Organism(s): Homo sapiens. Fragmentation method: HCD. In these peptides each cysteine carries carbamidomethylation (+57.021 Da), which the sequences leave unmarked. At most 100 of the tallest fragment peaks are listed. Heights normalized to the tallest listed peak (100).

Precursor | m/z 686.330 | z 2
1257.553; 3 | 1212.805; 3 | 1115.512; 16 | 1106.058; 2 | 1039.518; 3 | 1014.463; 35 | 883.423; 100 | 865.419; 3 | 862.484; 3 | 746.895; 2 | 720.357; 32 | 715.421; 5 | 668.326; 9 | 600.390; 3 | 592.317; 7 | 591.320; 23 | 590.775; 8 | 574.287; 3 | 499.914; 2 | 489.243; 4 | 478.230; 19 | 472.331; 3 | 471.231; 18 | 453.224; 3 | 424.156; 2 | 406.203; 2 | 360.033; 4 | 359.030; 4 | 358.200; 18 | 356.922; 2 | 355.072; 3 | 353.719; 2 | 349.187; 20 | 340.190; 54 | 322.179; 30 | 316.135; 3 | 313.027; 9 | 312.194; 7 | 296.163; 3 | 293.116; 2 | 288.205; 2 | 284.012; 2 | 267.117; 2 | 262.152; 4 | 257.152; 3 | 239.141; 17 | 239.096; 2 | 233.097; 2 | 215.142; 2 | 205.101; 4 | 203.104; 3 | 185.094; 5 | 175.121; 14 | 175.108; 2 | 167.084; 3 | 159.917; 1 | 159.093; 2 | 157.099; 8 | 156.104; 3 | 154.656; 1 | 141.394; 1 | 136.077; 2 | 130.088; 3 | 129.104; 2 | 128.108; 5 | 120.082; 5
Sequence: (+42.01)-LTTMYELESSR (near certain, 99%)
Modifications: acetylation on the N-terminus
Matched intensity: 73%
Protein: Trafficking protein particle complex subunit 12 (TRAPPC12, Q8WVT3)
Labelled peaks:
175.12: y1
262.15: y2
349.19: y3
478.23: y4
591.32: y5
296.16: y5++
720.36: y6
883.42: y7
1014.46: y8
1115.51: y9
156.10: b1
257.15: b2
358.20: b3
489.24: b4
574.29: y5-NH3
865.42: y7-H2O
239.14: b2-H2O
340.19: b3-H2O
471.23: b4-H2O
128.11: a1
175.11: internal TT-CO
185.09: internal TT-H2O
203.10: internal TT
205.10: internal TM-CO
233.10: internal TM
293.12: internal YE
406.20: internal YEL
424.16: internal MYE
136.08: Imm-Y